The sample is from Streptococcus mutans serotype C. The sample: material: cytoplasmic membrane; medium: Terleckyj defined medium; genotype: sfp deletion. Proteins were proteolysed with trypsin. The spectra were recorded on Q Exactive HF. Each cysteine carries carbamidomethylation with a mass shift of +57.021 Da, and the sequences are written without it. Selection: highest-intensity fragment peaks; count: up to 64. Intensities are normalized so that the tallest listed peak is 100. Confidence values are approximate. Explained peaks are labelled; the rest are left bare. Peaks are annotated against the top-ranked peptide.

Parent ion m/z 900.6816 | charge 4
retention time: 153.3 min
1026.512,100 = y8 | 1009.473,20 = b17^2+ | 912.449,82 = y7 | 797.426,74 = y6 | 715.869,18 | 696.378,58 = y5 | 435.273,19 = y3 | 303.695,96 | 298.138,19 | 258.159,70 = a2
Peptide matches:
1) WVDLSLNSFSDIENHIFEAENLNDTFNFIR: 60%
2) another sequence or form: 40%